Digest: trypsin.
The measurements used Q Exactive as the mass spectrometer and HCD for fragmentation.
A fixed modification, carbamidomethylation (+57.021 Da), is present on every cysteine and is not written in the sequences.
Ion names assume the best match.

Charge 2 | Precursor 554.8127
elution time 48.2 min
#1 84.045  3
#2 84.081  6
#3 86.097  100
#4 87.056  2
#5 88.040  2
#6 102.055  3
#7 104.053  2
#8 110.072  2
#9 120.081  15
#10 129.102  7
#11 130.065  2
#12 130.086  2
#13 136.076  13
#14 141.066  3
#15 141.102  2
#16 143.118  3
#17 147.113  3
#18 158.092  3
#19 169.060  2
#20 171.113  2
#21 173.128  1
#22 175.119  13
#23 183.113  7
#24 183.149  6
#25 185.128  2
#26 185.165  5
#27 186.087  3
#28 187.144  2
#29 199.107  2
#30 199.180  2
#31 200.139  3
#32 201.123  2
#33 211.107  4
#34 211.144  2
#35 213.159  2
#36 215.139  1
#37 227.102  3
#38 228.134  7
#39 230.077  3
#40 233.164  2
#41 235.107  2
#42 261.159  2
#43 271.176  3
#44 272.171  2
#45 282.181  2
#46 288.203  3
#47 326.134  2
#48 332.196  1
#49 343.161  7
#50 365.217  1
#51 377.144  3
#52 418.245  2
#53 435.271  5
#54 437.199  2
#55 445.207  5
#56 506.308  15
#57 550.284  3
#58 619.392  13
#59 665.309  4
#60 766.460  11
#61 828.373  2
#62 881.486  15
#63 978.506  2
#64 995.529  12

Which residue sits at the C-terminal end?
R, arginine.

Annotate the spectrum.
y(1) +R 175.119 | y(2) +L 288.203 | y(3) +F 435.271 | y(4) +A 506.308 | y(5) +L 619.392 | y(6) +F 766.460 | y(7) +D 881.486 | y(8) +N 995.529 | b(2) +IN 228.134 | b(3) +D 343.161 | y(1)-NH3 158.092 | y(2)-NH3 271.176 | y(3)-NH3 418.245 | y(8)-NH3 978.506 | b(2)-NH3 211.107 | b(3)-NH3 326.134 | a(2) 200.139 | int(LA) 185.128 | int(ND) 230.077 | int(FL-CO) 233.164 | int(FL) 261.159 | int(FLA) 332.196 | int(NDF) 377.144 | immonium L/I 86.097 | immonium N 87.056 | immonium D 88.040 | immonium F 120.081

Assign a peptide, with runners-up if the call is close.
INDFLAFLR, very high

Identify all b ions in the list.
b2 and b3.